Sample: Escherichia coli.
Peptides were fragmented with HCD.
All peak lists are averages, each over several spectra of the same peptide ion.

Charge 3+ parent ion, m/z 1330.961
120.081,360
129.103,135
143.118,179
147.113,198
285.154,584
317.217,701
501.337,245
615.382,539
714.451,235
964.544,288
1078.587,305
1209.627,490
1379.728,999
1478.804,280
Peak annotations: {"imm F": 120.081, "y1-H2O": 129.103, "a2": 143.118, "y1": 147.113, "b3": 285.154, "y3": 317.217, "y5": 501.337, "y6": 615.382, "y7": 714.451, "y9": 964.544, "y10": 1078.587, "y11": 1209.627, "y13": 1379.728, "y14": 1478.804}
Peptide: GINLQSGN(+0.98)DAC(+57.02)VAMADFAAGSQDAFVGLMNSYVNALGLK
Confidence in the match: 80%
Other possibilities: GIN(+0.98)LQSGNDAC(+57.02)VAMADFAAGSQDAFVGLMNSYVNALGLK, 5%
Too few site-determining ions to place the modification firmly.
Source protein: D-alanyl-D-alanine carboxypeptidase DacA (dacA, P0AEB2)